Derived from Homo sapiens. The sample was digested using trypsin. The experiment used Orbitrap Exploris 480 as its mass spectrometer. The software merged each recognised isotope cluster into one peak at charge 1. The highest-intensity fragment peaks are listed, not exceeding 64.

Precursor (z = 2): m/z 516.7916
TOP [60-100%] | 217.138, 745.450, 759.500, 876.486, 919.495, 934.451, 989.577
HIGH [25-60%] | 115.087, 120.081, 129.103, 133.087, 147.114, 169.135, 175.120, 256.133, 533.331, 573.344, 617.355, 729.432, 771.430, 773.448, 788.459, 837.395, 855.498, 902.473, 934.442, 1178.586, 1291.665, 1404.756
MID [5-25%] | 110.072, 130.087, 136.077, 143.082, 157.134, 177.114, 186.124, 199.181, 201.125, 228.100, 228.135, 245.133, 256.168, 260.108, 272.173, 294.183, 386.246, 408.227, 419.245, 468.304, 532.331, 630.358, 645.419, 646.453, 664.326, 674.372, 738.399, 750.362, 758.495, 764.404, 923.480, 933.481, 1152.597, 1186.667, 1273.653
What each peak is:
y1	147.114
y5	617.355
y6	788.459
y7	919.495
b2	245.133
y1-H2O	129.103
y1-NH3	130.087
y6-NH3	771.430
y7-NH3	902.473
a2	217.138
Top candidate: IMK(+43.01)DILEK
Confidence in the match: 90%
PTMs: carbamylation on K3
Formula: C45H81N11O14S
Mass error: +0.1 ppm
Intensity explained: 23%
Organism: Homo sapiens
Observed mass: 1031.569 Da